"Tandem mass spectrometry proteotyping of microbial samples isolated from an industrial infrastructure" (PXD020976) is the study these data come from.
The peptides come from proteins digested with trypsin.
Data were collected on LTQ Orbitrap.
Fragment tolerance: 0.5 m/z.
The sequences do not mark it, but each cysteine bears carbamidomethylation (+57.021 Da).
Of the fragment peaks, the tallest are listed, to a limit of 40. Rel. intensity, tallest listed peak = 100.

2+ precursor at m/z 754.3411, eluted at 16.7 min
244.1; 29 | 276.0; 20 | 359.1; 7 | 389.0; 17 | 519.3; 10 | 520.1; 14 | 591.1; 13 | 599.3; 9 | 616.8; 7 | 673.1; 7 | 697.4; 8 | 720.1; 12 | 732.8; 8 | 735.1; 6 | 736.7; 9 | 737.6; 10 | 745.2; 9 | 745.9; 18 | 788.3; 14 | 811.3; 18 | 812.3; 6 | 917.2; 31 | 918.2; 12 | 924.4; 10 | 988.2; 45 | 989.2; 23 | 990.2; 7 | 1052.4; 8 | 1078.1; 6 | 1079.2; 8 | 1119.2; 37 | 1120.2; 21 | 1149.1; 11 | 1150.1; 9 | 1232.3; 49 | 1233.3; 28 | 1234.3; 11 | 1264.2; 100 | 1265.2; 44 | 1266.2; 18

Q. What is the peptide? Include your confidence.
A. {"FQLMAEDDQADPK": "firm"}

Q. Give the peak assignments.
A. 244.1 (y2) | 276.0 (b2) | 359.1 (y3) | 389.0 (b3) | 520.1 (b4) | 591.1 (b5) | 616.8 (y11++) | 673.1 (y6) | 720.1 (b6) | 745.2 (prec-H2O++) | 745.9 (prec-NH3++) | 788.3 (y7) | 917.2 (y8) | 918.2 (y8 iso1) | 988.2 (y9) | 989.2 (y9 iso1) | 1078.1 (b9) | 1119.2 (y10) | 1120.2 (y10 iso1) | 1149.1 (b10) | 1150.1 (b10 iso1) | 1232.3 (y11) | 1233.3 (y11 iso1) | 1264.2 (b11) | 1265.2 (b11 iso1)

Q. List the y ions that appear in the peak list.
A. y2, y3, y6, y7, y8, y9, y10 and y11.

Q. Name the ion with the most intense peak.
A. m/z 1264.2 represents b11, namely the first 11 residues (FQLMAEDDQAD), charge 1+.

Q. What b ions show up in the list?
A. b2, b3, b4, b5, b6, b9, b10 and b11.